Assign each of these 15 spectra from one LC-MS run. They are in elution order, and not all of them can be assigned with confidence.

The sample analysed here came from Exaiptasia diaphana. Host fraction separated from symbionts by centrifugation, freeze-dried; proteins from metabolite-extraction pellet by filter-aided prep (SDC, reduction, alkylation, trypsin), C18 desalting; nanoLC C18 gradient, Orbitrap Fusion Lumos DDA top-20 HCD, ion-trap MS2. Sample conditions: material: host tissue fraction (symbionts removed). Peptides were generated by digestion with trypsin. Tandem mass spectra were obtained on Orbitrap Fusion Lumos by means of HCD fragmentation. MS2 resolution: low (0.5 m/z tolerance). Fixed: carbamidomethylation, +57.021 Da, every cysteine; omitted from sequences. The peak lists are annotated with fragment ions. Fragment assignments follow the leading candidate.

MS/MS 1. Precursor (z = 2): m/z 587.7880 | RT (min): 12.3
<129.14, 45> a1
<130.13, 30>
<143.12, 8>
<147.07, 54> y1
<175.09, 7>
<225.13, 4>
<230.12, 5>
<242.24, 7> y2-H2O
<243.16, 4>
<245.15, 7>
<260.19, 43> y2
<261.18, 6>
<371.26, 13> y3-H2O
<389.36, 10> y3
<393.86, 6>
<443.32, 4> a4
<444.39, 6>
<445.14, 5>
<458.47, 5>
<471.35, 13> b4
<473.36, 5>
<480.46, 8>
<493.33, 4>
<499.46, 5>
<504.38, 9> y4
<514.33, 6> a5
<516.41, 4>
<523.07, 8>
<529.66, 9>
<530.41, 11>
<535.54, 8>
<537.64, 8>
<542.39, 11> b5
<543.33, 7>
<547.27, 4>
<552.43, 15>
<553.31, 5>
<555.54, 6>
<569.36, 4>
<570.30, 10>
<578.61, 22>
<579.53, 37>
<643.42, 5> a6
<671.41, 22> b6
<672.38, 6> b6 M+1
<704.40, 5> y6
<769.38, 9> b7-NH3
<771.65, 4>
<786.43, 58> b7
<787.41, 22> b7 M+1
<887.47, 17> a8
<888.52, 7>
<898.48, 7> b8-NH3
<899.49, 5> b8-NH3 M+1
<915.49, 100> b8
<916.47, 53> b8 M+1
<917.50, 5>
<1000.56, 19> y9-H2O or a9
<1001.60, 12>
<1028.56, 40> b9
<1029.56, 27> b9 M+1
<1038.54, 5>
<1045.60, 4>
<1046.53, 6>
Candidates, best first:
1) RANEAEDELK | 0.95
Formula: C47H79N15O20
Protein: Tropomyosin (A0A913Y901)
Residues whose order the peaks leave open: R1-E4

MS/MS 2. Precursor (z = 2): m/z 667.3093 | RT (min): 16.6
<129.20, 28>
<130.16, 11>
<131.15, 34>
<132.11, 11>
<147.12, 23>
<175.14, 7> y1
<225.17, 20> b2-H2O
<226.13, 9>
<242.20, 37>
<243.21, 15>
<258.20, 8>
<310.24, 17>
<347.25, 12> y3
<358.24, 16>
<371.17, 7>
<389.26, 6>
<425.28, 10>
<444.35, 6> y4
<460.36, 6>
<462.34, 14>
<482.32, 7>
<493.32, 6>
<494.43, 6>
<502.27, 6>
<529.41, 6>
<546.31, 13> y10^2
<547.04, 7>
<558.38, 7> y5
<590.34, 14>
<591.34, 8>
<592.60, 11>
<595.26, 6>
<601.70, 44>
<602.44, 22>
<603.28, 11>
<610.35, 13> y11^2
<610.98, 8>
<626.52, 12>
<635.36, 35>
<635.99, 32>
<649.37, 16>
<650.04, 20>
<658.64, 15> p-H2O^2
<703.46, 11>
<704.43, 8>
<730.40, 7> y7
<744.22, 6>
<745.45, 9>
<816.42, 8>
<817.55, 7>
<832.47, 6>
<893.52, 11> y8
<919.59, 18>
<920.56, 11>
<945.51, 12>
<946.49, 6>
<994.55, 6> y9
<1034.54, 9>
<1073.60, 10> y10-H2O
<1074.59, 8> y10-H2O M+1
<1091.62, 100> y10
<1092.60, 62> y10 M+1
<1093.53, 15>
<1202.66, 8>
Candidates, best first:
1) NQPTYGDNPTAR | 0.99
Formula: C55H84N18O21
Residues whose order the peaks leave open: G6-D7, T10-A11

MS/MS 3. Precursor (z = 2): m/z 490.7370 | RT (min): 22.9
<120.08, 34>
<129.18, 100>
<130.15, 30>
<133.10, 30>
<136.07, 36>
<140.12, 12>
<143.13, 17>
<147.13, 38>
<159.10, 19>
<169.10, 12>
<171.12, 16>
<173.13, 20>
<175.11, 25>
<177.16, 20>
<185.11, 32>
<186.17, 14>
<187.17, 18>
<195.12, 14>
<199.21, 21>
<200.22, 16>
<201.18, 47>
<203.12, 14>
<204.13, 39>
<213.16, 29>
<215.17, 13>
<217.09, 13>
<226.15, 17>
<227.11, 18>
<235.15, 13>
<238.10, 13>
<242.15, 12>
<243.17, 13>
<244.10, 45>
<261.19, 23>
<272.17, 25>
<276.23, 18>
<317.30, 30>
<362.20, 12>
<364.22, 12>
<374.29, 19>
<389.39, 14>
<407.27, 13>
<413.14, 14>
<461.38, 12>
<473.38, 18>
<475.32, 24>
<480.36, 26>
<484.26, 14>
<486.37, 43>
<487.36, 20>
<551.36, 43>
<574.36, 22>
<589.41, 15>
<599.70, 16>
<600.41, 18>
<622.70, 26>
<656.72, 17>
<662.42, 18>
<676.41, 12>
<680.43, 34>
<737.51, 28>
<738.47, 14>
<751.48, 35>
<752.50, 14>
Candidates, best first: unassigned

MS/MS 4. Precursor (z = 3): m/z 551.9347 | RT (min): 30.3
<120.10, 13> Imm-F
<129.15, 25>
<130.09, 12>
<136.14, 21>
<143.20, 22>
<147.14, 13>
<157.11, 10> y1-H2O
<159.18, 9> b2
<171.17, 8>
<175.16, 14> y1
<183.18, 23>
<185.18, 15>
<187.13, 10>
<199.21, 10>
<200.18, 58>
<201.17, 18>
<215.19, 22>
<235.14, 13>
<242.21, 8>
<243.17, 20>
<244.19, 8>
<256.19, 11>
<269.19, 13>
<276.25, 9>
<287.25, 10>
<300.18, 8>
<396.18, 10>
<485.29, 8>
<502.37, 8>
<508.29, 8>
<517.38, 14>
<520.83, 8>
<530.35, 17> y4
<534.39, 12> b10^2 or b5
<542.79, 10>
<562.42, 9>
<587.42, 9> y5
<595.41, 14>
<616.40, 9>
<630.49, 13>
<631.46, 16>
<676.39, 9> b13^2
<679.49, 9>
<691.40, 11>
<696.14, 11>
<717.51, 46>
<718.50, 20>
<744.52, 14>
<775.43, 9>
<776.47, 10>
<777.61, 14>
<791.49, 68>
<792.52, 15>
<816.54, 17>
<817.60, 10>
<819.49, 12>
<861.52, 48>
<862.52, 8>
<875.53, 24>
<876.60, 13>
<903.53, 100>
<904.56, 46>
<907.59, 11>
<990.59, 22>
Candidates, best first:
1) SAIDFEDM(+15.99)AAGLNKR | 0.40

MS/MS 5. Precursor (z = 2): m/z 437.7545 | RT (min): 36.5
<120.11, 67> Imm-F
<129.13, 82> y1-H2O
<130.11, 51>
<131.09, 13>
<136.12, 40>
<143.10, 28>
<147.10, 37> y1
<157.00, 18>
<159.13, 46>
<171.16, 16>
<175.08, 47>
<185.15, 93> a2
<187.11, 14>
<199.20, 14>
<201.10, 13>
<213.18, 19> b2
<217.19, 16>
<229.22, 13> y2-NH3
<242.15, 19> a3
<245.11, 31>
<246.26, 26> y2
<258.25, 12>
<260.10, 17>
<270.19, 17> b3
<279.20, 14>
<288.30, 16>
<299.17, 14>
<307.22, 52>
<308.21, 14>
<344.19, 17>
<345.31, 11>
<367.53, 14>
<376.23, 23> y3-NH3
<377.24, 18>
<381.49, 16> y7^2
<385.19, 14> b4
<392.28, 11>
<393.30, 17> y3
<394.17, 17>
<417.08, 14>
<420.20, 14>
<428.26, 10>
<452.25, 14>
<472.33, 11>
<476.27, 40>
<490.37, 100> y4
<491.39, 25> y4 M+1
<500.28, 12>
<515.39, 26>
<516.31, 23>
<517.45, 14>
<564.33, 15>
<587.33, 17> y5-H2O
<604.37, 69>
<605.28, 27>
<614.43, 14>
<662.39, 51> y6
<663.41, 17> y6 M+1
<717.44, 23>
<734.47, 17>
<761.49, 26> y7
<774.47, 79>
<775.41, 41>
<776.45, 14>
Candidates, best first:
1) LVGDPFVK | 0.98
Formula: C42H67N9O11
Protein: Prominin-1-A-like (A0A913YTY5)
Residues whose order the peaks leave open: none

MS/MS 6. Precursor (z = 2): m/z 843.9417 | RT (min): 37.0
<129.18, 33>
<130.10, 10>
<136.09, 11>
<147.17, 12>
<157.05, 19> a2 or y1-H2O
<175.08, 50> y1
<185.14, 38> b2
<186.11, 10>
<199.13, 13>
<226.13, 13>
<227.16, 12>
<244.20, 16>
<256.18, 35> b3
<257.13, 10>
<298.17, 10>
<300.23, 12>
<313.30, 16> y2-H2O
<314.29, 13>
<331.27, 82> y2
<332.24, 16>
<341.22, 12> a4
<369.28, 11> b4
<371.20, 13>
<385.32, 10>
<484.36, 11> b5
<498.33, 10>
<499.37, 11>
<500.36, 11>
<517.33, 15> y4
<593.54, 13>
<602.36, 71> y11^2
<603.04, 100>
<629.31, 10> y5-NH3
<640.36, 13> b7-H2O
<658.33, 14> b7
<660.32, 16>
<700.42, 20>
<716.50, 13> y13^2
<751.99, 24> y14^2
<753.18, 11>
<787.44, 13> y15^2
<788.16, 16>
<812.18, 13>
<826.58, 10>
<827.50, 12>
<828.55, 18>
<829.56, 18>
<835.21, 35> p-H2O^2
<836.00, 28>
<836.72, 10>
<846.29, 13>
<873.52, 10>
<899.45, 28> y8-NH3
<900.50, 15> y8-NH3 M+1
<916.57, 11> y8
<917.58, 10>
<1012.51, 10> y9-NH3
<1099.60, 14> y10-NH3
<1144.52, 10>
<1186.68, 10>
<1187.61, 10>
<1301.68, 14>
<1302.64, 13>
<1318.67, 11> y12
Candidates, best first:
1) IAALDSSLAQAEADRR | 0.99
Formula: C69H119N23O26
Protein: Rootletin-like coiled-coil domain-containing protein (A0A913X998)
Residues whose order the peaks leave open: A9-E12, A13-D14

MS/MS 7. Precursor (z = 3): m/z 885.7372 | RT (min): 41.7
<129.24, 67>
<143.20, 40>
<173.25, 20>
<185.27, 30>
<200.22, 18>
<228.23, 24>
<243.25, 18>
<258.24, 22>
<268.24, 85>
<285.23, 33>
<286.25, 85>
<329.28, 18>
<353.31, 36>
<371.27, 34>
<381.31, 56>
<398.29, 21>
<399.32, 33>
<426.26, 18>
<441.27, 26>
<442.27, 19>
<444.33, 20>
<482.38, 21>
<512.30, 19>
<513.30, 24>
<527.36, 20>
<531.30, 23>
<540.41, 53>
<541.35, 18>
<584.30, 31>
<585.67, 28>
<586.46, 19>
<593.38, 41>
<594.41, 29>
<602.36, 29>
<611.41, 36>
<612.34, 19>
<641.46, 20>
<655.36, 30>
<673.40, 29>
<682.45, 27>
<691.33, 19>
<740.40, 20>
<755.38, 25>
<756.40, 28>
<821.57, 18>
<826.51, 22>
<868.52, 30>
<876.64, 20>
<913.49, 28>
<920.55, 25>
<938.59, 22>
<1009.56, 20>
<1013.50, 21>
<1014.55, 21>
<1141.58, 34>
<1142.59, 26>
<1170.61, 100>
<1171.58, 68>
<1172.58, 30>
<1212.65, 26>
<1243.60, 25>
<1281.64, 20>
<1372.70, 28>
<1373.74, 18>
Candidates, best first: no reliable match

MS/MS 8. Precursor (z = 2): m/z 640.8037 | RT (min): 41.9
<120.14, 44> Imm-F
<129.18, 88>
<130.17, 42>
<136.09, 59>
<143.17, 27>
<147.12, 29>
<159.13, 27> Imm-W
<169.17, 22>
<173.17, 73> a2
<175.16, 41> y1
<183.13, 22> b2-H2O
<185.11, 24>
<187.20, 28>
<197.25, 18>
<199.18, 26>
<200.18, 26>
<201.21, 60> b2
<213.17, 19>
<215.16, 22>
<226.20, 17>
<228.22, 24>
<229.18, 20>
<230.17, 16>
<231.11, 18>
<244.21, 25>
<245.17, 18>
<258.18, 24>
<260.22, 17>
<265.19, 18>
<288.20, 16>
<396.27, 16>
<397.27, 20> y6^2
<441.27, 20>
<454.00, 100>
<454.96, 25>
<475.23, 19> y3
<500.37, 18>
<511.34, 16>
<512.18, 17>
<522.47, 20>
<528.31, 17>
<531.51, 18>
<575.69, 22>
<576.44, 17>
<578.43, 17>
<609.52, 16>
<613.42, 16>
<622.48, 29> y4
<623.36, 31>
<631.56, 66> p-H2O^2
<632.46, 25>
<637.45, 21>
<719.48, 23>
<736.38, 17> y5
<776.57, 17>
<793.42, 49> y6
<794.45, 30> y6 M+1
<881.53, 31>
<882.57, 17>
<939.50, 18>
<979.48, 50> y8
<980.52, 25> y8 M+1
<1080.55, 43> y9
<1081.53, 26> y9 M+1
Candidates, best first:
1) SLTGEGNFNWR | 0.95
Formula: C56H81N17O18
Protein: C2 domain-containing protein (A0A913XBU8)
Residues whose order the peaks leave open: S1-L2, G4-E5, N9-W10

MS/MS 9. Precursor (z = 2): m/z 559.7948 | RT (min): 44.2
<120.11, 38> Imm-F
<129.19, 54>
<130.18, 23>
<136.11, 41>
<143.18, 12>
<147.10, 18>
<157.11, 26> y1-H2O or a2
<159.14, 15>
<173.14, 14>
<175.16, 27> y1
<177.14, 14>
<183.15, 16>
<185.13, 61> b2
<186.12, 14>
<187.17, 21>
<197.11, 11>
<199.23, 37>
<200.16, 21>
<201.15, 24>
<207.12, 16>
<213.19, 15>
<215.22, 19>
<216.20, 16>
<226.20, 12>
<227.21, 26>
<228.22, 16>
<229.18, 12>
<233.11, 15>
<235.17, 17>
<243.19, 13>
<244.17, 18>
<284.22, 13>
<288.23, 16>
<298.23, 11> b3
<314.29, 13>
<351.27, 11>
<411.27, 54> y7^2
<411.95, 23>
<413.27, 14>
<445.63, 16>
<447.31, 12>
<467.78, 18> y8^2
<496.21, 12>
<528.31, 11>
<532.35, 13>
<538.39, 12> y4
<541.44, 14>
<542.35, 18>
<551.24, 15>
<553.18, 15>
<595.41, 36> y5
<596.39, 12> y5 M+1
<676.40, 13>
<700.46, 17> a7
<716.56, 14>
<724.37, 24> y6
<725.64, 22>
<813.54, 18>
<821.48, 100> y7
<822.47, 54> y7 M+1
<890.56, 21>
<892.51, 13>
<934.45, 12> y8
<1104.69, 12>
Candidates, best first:
1) LALPEGFSER | 0.95
Formula: C50H79N13O16
Protein: BTB domain-containing protein (A0A913YLY9)
Residues whose order the peaks leave open: L1-A2, F7-E9

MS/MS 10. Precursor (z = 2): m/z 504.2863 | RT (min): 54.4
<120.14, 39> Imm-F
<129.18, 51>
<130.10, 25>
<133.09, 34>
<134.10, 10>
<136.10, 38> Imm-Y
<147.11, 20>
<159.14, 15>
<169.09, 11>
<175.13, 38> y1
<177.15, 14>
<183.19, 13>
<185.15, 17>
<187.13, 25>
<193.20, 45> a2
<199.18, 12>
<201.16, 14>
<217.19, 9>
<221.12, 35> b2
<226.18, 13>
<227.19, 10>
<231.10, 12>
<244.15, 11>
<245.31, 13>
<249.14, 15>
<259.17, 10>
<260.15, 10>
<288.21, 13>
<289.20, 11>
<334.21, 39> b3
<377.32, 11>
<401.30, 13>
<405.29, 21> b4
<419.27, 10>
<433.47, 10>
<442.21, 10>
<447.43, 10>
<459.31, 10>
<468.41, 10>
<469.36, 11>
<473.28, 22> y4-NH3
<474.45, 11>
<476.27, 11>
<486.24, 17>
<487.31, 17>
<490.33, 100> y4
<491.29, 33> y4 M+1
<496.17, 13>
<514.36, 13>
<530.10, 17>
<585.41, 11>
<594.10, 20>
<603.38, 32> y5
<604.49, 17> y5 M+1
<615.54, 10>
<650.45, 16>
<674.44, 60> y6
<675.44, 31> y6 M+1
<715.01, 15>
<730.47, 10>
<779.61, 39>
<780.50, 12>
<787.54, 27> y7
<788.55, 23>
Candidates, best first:
1) GYLAIPFAR | 0.95
Formula: C49H74N12O11
Protein: Carboxylesterase type B domain-containing protein (A0A913XLI5)
Residues whose order the peaks leave open: G1-Y2, P6-A8

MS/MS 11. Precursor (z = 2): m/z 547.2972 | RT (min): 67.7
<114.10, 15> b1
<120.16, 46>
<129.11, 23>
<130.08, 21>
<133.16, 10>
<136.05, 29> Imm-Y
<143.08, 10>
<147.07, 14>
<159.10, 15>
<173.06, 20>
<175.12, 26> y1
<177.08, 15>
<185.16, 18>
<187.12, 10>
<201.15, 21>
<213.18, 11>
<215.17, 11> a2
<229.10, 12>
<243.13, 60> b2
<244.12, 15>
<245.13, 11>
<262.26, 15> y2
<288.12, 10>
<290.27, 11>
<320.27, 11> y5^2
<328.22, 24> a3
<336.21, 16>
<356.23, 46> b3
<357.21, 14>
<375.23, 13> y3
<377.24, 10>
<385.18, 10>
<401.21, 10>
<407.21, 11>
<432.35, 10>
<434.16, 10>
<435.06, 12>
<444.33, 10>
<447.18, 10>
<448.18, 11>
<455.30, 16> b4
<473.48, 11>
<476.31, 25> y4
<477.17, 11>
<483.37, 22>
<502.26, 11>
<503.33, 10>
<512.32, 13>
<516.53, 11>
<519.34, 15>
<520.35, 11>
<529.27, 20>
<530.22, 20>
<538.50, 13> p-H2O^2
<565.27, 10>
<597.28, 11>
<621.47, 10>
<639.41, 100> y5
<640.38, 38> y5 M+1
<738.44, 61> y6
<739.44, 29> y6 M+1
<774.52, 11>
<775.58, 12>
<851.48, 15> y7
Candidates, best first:
1) (+42.01)-AELVYTLSR | 0.99
Formula: C49H80N12O16
Residues whose order the peaks leave open: none

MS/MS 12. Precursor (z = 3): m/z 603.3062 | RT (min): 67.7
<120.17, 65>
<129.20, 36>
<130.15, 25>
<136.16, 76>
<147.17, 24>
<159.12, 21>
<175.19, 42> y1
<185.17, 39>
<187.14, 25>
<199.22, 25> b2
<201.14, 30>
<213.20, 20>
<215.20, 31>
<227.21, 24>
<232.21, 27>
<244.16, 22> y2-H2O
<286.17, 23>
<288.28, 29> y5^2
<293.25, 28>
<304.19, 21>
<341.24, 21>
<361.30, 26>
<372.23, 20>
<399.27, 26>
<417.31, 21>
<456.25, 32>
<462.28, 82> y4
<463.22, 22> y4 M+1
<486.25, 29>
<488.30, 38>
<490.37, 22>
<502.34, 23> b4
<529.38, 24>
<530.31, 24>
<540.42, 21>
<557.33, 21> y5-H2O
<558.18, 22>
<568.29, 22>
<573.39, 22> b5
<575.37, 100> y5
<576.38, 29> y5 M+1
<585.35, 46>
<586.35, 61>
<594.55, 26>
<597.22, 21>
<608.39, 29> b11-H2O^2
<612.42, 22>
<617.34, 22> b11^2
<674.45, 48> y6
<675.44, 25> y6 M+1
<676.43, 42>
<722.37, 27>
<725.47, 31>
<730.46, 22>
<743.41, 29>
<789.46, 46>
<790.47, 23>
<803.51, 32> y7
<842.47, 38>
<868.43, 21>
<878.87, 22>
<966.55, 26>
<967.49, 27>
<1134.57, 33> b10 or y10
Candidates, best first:
1) TPRM(+15.99)ATIAM(+15.99)EVLAESR | 0.80

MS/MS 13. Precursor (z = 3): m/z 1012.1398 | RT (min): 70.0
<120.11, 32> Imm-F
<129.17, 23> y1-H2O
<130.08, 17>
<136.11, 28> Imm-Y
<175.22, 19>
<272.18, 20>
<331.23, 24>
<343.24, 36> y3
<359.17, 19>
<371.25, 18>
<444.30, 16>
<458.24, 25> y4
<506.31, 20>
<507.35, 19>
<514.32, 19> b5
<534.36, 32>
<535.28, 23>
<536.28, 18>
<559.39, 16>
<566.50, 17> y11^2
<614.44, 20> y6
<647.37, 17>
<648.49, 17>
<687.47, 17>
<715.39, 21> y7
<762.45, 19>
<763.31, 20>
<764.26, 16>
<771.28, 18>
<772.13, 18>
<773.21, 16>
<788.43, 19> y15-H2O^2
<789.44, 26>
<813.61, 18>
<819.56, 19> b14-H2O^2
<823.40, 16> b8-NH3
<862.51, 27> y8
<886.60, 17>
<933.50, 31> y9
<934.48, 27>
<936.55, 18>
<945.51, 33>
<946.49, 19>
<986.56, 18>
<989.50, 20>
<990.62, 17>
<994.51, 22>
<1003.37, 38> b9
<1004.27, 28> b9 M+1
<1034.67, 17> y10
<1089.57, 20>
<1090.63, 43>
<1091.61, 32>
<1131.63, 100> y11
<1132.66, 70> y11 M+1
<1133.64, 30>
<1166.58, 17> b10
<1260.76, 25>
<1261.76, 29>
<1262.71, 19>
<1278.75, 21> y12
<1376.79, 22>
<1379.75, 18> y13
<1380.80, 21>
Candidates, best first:
1) IGQTNPDNYYCDTITFPTAFTGVDPVK | 0.99
Formula: C136H200N32O45S
Residues whose order the peaks leave open: I1-N5, P6-Y9, C11-I14, G22-V23, P25-K27

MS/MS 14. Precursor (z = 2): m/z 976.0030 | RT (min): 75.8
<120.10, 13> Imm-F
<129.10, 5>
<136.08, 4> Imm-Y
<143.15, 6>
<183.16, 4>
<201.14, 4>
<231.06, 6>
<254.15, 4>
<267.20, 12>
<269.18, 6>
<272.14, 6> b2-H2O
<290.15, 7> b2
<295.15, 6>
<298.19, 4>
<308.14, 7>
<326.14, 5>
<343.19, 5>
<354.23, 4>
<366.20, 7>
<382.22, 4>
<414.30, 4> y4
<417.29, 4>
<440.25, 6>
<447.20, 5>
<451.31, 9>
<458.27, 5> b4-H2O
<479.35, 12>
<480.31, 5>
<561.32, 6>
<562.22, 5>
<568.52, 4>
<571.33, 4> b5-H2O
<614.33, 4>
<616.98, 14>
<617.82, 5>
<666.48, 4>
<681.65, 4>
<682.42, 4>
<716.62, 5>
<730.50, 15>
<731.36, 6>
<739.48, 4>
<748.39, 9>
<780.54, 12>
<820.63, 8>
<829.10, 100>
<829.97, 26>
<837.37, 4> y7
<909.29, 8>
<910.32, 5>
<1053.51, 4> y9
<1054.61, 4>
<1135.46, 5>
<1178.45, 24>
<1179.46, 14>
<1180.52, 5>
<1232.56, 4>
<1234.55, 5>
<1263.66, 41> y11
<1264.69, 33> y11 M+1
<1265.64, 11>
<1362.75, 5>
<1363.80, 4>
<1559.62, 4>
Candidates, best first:
1) ECVSLVPISEYLFPAAR | 0.90
Formula: C89H139N21O26S
Residues whose order the peaks leave open: E1-C2, V3-V6, P7-I8, S9-E10, Y11-F13, P14-R17

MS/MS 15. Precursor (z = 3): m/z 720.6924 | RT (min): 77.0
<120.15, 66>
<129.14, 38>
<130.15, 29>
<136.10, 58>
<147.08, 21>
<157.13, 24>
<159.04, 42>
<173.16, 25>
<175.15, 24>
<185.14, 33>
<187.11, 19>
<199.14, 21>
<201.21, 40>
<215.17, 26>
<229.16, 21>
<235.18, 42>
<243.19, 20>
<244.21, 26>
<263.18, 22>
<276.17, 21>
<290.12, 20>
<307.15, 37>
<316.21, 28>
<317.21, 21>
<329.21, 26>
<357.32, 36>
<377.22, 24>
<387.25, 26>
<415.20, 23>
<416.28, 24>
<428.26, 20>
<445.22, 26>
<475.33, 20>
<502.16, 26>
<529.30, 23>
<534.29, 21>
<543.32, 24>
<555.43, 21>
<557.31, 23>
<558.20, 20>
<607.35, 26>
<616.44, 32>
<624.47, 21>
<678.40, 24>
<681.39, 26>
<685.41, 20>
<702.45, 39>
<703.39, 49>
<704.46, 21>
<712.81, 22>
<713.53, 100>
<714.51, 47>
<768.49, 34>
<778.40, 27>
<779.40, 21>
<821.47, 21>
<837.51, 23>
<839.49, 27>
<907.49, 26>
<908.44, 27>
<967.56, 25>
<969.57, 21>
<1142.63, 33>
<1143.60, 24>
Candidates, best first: none found